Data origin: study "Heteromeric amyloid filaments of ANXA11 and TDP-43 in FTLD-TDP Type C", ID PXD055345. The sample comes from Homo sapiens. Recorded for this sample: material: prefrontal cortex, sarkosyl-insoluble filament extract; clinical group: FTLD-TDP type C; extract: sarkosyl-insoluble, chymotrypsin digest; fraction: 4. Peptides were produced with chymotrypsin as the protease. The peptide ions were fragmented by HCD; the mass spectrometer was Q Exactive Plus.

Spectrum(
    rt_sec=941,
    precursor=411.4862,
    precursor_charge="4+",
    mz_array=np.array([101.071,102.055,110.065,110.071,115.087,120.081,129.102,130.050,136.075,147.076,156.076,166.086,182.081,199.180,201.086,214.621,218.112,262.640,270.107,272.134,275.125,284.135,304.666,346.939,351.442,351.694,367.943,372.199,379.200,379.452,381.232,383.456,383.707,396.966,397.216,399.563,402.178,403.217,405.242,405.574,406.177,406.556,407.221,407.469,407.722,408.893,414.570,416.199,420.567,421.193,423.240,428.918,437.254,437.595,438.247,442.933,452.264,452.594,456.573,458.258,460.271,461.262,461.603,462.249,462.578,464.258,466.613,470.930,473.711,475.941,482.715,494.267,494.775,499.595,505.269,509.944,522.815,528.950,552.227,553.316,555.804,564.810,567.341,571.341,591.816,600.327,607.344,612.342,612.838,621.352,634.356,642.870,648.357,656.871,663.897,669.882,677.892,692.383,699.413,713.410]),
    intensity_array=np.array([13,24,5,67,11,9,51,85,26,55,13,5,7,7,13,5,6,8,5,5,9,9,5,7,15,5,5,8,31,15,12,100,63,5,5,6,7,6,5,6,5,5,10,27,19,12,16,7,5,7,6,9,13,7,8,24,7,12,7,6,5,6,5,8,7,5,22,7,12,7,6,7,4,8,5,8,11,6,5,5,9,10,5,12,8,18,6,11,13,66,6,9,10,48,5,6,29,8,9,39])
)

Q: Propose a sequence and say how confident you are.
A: KARNTKKEGDLIAAQ 0.99

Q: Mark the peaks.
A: 101.071 is Imm-Q; 102.055 is Imm-E; 130.050 is y1-NH3; 147.076 is y1; 201.086 is y2-NH3; 218.112 is y2; 372.199 is int(RNT); 414.570 is b11 3+; 452.264 is b12 3+; 475.941 is b13 3+; 553.316 is b5-H2O; 555.804 is b10-H2O 2+; 564.810 is b10 2+; 612.838 is b11-NH3 2+; 621.352 is b11 2+; 677.892 is b12 2+; 713.410 is b13 2+

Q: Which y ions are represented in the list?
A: y1 and y2.

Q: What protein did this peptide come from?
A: Prelamin-A/C (LMNA, P02545), residues 117 to 131.

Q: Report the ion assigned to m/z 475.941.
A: The ion observed at m/z 475.941 is b13 3+. It represents the first 13 residues (KARNTKKEGDLIA), charge 3+.

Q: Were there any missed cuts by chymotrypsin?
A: Missed sites: 1, after L11.